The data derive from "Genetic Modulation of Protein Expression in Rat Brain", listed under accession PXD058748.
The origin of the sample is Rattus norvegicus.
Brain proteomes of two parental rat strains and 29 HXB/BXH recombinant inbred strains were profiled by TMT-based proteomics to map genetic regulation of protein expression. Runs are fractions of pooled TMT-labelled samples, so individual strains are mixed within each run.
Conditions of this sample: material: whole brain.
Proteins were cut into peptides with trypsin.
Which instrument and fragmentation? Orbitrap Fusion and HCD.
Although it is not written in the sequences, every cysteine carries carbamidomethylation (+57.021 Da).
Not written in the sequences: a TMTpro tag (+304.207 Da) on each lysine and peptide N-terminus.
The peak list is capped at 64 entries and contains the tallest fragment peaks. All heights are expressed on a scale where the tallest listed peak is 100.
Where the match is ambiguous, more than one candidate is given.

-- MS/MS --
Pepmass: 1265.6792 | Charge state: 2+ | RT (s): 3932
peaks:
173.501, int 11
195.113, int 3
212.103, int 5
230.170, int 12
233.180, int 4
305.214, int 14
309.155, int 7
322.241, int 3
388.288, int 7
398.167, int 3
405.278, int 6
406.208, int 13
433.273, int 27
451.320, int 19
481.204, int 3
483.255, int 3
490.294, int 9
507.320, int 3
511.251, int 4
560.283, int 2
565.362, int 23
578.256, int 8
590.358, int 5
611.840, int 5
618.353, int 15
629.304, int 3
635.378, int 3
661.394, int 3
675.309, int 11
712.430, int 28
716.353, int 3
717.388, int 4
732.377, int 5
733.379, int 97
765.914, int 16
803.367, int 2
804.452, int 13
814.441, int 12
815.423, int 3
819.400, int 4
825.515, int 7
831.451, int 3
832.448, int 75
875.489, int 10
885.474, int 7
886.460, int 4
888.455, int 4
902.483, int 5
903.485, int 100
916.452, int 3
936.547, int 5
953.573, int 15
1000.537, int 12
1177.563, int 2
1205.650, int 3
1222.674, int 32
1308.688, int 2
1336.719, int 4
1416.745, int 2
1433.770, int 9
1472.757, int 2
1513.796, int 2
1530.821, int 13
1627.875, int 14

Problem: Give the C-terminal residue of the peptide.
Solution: Residue: lysine (K).

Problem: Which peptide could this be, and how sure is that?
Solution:
  QGQDVAPPPNPGDQIFNK 0.99

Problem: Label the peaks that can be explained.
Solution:
903.485 b6
733.379 b4
832.448 b5
1222.674 y8
712.430 y3
433.273 b1
565.362 y2
451.320 y1
765.914 y11^2
618.353 b3
953.573 y5
305.214 whole tag
1627.875 y12
1530.821 y11
406.208 int(PPPN)
804.452 a5
1000.537 b7
814.441 y12^2
875.489 a6
1433.770 y10
490.294 b2
578.256 int(PPNPGD)
825.515 y4
885.474 b6-H2O
309.155 int(PPN)
405.278 a1
936.547 y5-NH3
590.358 a3
212.103 int(PN)
886.460 b6-NH3
511.251 int(PGDQI)
717.388 y10^2
1336.719 y9
398.167 int(PGDQ)
1205.650 y8-NH3
716.353 b4-NH3
195.113 int(PP)
481.204 int(PNPGD)
815.423 b5-NH3
1513.796 y11-NH3
560.283 int(PPPNPG)
1308.688 b10
1416.745 y10-NH3

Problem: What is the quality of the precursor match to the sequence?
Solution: The deviation from the calculated m/z of 1265.6809 is -1.4 ppm.